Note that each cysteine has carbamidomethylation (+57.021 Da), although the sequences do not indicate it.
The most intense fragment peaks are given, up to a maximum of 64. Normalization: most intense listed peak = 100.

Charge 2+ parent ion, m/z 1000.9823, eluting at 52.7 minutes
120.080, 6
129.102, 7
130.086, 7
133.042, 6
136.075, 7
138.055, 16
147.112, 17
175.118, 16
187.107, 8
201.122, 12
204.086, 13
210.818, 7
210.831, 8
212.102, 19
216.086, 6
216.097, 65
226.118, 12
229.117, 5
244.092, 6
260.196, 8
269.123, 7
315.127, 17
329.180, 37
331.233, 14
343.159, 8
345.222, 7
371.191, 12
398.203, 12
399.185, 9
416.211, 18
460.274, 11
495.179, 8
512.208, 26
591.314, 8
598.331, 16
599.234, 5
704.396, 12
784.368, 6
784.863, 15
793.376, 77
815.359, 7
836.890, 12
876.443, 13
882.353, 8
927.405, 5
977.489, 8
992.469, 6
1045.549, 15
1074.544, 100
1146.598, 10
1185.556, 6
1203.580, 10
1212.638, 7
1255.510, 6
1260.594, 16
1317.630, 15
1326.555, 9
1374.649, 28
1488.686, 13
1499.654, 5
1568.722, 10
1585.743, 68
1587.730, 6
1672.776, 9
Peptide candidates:
* TNLSPNGGGEPTGDLMEAIK (confidence 99%)
Mass error: -1.0 ppm
Bond coverage: 16 of 19
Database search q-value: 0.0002
Protein: Superoxide dismutase (LOC116292528, A0A6P8HSS1)
Precursor neutral mass: 1999.950 Da
Fragment matches: 147.112 is y1; 260.196 is y2; 331.233 is y3; 460.274 is y4; 591.314 is y5; 704.396 is y6; 876.443 is y8; 977.489 is y9; 1074.544 is y10; 1203.580 is y11; 1317.630 is y13; 1374.649 is y14; 1488.686 is y15; 1585.743 is y16; 793.376 is y16^2; 1672.776 is y17; 836.890 is y17^2; 216.097 is b2; 329.180 is b3; 416.211 is b4; 927.405 is b10; 129.102 is y1-H2O; 130.086 is y1-NH3; 1568.722 is y16-NH3; 784.368 is y16-H2O^2; 784.863 is y16-NH3^2; 398.203 is b4-H2O; 399.185 is b4-NH3; 992.469 is prec-NH3^2; 201.122 is int. LS; 212.102 is int. PN; 229.117 is int. DL; 244.092 is int. GGE; 269.123 is int. PNG; 512.208 is int. PNGGGE

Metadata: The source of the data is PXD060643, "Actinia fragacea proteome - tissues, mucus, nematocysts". Taxon: Actinia fragacea. Conditions of this sample: extract: SDT buffer protein extract, trypsin digest. Proteolysis was carried out with trypsin. The data come from Q Exactive HF.